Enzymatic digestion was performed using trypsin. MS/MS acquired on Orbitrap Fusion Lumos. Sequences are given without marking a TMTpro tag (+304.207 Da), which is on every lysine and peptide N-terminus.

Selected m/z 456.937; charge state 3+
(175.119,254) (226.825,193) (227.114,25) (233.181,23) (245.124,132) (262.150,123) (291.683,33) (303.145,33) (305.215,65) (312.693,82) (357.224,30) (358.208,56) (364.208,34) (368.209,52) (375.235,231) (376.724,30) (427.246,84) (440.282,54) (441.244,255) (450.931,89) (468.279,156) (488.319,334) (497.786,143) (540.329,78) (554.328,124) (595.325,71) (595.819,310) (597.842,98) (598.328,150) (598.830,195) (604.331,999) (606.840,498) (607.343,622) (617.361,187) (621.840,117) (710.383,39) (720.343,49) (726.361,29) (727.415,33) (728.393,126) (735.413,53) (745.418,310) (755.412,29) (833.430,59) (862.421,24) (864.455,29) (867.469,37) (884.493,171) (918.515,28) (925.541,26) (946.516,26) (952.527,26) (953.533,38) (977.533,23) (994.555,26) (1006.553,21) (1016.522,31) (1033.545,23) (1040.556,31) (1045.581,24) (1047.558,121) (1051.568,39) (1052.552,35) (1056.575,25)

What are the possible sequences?
YRQELLSR [almost certain, 99%]

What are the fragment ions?
175.119 y1 | 245.124 y2-NH3 | 262.150 y2 | 305.215 whole tag | 312.693 b2(2+) | 357.224 y3-H2O | 358.208 y3-NH3 | 364.208 y6-H2O(2+) | 368.209 b3-NH3(2+) | 375.235 y3 | 376.724 b3(2+) | 440.282 a1 | 441.244 b4(2+) | 450.931 p-H2O(3+) | 468.279 b1 | 488.319 y4 | 497.786 b5(2+) | 554.328 b6(2+) | 597.842 b7(2+) | 617.361 y5 | 727.415 y6-H2O | 728.393 y6-NH3 | 735.413 b3-NH3 | 745.418 y6 | 864.455 b4-NH3 | 884.493 y7-NH3 | 977.533 b5-NH3 | 994.555 b5

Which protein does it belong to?
7-methyl-GTP pyrophosphatase (Bd2448, Q6MKE8), residues 14 to 21.

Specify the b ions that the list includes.
b1, b2, b3, b4, b5, b6 and b7.